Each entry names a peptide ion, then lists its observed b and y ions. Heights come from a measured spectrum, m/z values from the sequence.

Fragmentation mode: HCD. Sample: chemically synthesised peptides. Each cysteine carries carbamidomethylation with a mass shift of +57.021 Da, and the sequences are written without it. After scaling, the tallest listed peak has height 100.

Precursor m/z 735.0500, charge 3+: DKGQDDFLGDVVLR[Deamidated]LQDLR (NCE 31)
- 175.119=19% y1
- 244.129=6% b2
- 288.203=95% y2
- 403.230=17% y3
- 460.211=7% b8²⁺
- 531.289=43% y4
- 544.236=7% b5
- 546.236=32% b10²⁺
- 595.770=6% b11²⁺
- 644.373=100% y5
- 659.263=8% b6
- 801.458=32% y6
- 806.332=10% b7
- 830.457=10% y14²⁺
- 914.542=46% y7
- 919.416=18% b8
- 958.473=30% b17²⁺
- 980.510=29% y17²⁺
- 1013.610=10% y8
- 1091.464=87% b10
- 1190.532=52% b11
- 1289.601=32% b12

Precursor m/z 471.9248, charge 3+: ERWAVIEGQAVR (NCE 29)
- 175.119=12% y1
- 265.656=1% y5²⁺
- 272.137=3% b4²⁺
- 274.187=8% y2
- 286.151=3% b2
- 321.672=2% b5²⁺
- 345.224=16% y3
- 386.719=2% y7²⁺
- 472.230=2% b3
- 473.283=10% y4
- 530.305=65% y5
- 543.267=34% b4
- 642.336=100% b5
- 659.347=70% y6
- 755.420=29% b6
- 772.431=20% y7
- 884.462=6% b7
- 941.484=2% b8

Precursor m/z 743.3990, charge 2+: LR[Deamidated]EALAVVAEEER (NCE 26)
- 175.119=4% y1
- 271.176=51% b2
- 304.162=6% y2
- 400.219=22% b3
- 427.261=7% b8²⁺
- 433.204=9% y3
- 471.256=16% b4
- 562.247=17% y4
- 584.340=7% b5
- 608.314=1% y11²⁺
- 633.284=46% y5
- 655.377=7% b6
- 686.857=7% y12²⁺
- 732.352=71% y6
- 754.446=6% b7
- 831.421=65% y7
- 853.514=3% b8
- 902.458=100% y8
- 924.551=2% b9
- 1015.542=41% y9
- 1086.579=38% y10
- 1215.622=83% y11